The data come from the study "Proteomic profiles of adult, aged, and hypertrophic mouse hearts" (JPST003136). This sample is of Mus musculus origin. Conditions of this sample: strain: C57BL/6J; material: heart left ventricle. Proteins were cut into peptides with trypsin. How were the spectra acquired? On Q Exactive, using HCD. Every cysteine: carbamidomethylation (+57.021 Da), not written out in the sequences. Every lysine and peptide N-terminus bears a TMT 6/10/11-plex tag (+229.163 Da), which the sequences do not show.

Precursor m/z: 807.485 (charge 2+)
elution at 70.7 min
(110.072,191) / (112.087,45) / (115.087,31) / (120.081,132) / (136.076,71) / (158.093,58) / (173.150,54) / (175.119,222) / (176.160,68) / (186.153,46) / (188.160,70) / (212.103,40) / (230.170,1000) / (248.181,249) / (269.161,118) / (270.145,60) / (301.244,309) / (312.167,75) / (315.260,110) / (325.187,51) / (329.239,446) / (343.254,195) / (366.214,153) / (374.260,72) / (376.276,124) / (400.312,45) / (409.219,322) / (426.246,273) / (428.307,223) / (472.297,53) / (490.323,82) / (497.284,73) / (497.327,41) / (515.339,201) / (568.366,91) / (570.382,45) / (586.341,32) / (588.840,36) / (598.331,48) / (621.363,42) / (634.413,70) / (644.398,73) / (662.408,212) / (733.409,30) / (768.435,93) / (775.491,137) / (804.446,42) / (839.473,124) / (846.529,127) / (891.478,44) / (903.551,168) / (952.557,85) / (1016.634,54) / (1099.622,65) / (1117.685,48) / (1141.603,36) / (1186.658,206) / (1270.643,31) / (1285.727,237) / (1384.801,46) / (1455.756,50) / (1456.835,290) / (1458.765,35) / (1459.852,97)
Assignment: VVSFIAGITAPPGR - confident, 99%
Modified residues: only the fixed ones; Molecular formula: C72[13C]4H125N18[15N]O19; Theoretical neutral mass: 1612.9504 Da; Backbone bonds with an ion: 11 of 13; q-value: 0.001; Protein match: Succinate--CoA ligase [ADP/GDP-forming] subunit alpha, mitochondrial (Suclg1, Q9WUM5); Protein positions: 282-295
Fragment annotation: 112.087: imm. R-NH3, 120.081: imm. F, 158.093: y1-NH3, 175.119: y1, 230.170: tag ion, 270.145: int(TAP), 301.244: a1, 312.167: y3-NH3, 329.239: b1, 400.312: a2, 409.219: y4-NH3, 426.246: y4, 428.307: b2, 497.284: y5, 497.327: b3-H2O, 515.339: b3, 598.331: y6, 634.413: a4, 644.398: b4-H2O, 662.408: b4, 768.435: y8, 775.491: b5, 839.473: y9, 846.529: b6, 903.551: b7, 952.557: y10, 1016.634: b8, 1099.622: y11, 1117.685: b9, 1186.658: y12, 1285.727: y13